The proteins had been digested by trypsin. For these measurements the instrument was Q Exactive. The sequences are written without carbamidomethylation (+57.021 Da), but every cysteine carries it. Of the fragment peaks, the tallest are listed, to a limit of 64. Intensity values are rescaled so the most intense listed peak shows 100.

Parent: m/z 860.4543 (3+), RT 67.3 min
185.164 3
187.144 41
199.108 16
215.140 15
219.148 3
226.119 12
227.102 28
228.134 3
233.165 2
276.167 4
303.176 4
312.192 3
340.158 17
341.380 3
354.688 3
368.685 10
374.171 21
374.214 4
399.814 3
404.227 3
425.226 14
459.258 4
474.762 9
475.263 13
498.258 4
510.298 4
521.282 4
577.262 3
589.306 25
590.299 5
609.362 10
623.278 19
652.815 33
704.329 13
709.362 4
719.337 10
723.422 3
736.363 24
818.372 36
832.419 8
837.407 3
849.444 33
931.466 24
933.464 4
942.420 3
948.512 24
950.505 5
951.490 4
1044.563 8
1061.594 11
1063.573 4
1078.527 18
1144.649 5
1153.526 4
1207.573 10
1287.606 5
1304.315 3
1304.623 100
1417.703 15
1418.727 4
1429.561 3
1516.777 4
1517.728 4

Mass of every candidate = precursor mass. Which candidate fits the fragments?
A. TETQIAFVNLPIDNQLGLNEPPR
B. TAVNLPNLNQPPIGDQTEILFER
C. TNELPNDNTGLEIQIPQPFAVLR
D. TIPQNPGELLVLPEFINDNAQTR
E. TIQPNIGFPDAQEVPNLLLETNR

TIPQNPGELLVLPEFINDNAQTR (D). Matching b and y ions: 1 for A, 3 for B, 0 for C, 19 for D and 1 for E.

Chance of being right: 0.99
Peak labels:
1304.62	y11
187.14	a2
818.37	y7
652.82	y11²⁺
227.10	internal PE
589.31	y5
931.47	y8
374.17	internal PEF
623.28	internal PQNPGE
1078.53	y9
199.11	internal PE-CO
215.14	b2
1417.70	y12
475.26	y4
704.33	y6
226.12	internal PQ
1207.57	y10
609.36	internal PGELLV
1144.65	b11-H2O
950.51	b9
1287.61	y11-NH3
276.17	y2
1516.78	y13
1063.57	b10
709.36	y12²⁺
933.46	b9-NH3
312.19	b3
837.41	b8
404.23	y3
228.13	internal IN